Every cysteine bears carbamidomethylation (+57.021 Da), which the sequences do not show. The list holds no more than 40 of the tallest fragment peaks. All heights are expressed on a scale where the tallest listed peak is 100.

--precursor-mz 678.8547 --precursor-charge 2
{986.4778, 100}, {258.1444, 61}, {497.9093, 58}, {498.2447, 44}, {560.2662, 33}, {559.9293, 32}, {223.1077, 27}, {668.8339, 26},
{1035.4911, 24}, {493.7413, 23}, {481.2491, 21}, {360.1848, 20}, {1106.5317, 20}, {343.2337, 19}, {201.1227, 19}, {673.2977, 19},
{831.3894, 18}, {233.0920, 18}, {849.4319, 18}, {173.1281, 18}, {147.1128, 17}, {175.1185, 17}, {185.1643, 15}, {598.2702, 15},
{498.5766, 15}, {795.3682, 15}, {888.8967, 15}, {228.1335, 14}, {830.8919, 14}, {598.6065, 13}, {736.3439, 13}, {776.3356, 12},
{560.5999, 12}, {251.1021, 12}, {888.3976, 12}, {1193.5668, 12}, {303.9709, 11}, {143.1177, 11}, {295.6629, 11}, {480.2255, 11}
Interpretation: SLGIPLGQDAEEK
Chance of being right: 0.90
PTMs: none
Chemical formula: C58H97N15O22
Calculated mass: 1355.6933 Da
Error: +1.2 ppm
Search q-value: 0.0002
Organism: Bos taurus
Neutral mass: 1355.695 Da
Peak annotations: [(147.1128, "y1"), (173.1281, "a2"), (201.1227, "b2"), (258.1444, "b3"), (493.7413, "y9(2+)"), (776.3356, "y7"), (986.4778, "y9"), (1193.5668, "b12-17")]
Probable second peptide in the scan: YSAGELQQMMAK/2 at m/z 678.82, with b2 251.1021, y6 736.3439, y7 849.4319, y9 1035.4911, y10 1106.5317

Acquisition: Taxonomy: Bos taurus. Recorded for this sample: material: hypothalamic arcuate nucleus. The proteins had been digested by trypsin. Mass spectrometer: Q Exactive HF. Fragmentation method: HCD.